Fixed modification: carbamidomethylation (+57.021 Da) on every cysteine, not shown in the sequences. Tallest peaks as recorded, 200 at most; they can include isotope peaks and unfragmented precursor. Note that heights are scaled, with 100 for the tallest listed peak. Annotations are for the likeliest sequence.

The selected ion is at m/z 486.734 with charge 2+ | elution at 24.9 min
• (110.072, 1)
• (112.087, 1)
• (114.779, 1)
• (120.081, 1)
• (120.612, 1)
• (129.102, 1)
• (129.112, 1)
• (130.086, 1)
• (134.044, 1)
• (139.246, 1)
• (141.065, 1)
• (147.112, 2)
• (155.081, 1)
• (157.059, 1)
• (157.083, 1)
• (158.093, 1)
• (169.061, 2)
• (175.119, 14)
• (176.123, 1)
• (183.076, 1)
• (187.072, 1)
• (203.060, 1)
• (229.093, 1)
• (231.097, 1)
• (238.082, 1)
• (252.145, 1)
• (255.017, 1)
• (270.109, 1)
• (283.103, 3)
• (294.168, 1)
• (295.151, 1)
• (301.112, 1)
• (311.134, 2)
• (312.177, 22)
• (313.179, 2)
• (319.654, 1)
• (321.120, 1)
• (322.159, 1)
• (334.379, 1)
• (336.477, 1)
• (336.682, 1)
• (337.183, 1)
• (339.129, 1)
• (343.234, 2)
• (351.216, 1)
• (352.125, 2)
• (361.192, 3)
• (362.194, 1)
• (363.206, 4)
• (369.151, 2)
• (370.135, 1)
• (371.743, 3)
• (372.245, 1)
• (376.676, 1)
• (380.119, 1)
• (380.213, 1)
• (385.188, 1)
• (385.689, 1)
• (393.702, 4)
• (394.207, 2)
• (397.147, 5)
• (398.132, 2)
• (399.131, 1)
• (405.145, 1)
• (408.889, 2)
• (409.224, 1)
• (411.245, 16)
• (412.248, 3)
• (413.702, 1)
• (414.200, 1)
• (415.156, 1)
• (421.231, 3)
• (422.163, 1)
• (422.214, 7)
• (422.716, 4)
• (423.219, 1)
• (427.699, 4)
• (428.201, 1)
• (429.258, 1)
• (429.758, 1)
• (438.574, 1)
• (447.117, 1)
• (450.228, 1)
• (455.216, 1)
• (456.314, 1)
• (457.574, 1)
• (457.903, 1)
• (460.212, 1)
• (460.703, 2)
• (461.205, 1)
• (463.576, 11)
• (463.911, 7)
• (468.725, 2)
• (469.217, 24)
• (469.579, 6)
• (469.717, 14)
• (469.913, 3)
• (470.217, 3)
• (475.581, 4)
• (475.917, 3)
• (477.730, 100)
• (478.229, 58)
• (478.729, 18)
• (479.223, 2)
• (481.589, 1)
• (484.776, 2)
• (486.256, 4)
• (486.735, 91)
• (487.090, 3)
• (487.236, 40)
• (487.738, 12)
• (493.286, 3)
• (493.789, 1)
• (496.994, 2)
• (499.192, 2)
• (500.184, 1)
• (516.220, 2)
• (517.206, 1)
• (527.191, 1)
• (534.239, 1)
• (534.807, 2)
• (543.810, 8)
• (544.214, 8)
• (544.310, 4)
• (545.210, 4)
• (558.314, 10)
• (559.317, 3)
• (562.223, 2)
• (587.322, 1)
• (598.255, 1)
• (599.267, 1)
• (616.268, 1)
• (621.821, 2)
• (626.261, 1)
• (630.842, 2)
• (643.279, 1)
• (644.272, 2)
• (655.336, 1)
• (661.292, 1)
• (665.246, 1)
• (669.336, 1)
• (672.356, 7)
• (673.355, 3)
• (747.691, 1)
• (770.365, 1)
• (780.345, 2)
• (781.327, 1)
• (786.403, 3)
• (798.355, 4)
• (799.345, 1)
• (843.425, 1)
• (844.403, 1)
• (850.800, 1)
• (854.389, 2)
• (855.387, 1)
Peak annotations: y(1) +R 175.119; y(2) +H 312.177; y(3) +V 411.245; y(4) +F 558.314; y(5) +N 672.356; y(5)^2 336.682; y(6) +N 786.403; y(6)^2 393.702; y(7) +G 843.425; y(7)^2 422.214; b(2) +EG 187.072; b(3) +N 301.112; b(4) +N 415.156; b(5) +F 562.223; b(6) +V 661.292; b(7) +H 798.355; y(1)-NH3 158.093; y(2)-H2O 294.168; y(2)-NH3 295.151; y(5)-NH3 655.336; y(6)-NH3^2 385.188; y(7)-NH3^2 413.702; b(2)-H2O 169.061; b(3)-H2O 283.103; b(4)-H2O 397.147; b(4)-NH3 398.132; b(5)-H2O 544.214; b(6)-H2O 643.279; b(6)-NH3 644.272; b(7)-H2O 780.345; b(7)-NH3 781.327; precursor-H2O^2 477.730; precursor^2 486.735; internal NN 229.093; imm. H 110.072; imm. R-NH3 112.087; imm. F 120.081; imm. R 129.112; y(1) iso1 176.123; y(2) iso1 313.179; y(5)^2 iso1 337.183; y(6)-NH3^2 iso1 385.689; y(6)^2 iso1 394.207; y(3) iso1 412.248; y(7)-NH3^2 iso1 414.200; y(7)^2 iso1 422.716; y(7)^2 iso2 423.219; precursor-H2O^2 iso1 478.229; precursor-H2O^2 iso2 478.729; precursor^2 iso1 487.236; precursor^2 iso2 487.738; y(4) iso1 559.317; y(5) iso1 673.355
Sequence: EGNNFVHR (99%)
Formula: C41H61N15O13
Theoretical neutral mass: 971.4573 Da
Share of listed intensity explained: 71%
Protein: Tyrosine-protein kinase CSK (CSK, P41240)
Protein positions: 306-313
Taxon: Homo sapiens
Observed mass: 971.453 Da
Order taken from the database: none

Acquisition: The specimen is from Homo sapiens. Peptides were fragmented with HCD.